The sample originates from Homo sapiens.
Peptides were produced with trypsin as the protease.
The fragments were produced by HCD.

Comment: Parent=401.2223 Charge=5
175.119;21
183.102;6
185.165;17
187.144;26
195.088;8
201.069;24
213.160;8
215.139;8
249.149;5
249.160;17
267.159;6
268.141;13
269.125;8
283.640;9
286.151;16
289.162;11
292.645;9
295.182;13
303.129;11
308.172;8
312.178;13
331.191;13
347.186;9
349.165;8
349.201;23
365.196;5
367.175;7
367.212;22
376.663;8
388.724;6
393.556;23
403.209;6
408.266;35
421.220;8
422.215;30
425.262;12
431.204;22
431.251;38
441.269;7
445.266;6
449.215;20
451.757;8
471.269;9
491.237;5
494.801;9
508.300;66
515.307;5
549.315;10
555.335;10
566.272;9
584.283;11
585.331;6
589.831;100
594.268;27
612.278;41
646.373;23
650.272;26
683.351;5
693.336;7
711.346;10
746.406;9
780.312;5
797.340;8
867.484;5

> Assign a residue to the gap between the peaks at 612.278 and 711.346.
Peak-to-peak difference 99.068; matches valine (V), residue mass 99.068.

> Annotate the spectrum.
175.119 y1 +R
312.178 y2 +H
425.262 y3 +I
746.406 y6 +PSH
451.757 y7++ +R
508.300 y8++ +I
589.831 y9++ +Y
393.556 y9+++
646.373 y10++ +L
431.251 y10+++
286.151 b2 +ER
449.215 b3 +Y
612.278 b4 +Y
711.346 b5 +V
365.196 y6-NH3++
268.141 b2-H2O
269.125 b2-NH3
431.204 b3-H2O
594.268 b4-H2O
693.336 b5-H2O
421.220 a3
584.283 a4
683.351 a5
185.165 int VL-CO
213.160 int VL

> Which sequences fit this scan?
ERYYVLYIRPSHIHR, 99%

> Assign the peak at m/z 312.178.
mz=312.178; ion=y2; description=the last 2 residues (HR), charge 1+

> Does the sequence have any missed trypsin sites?
Count: 1. Location: after R2.

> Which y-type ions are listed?
y1, y2, y3, y6, y7, y8, y9 and y10.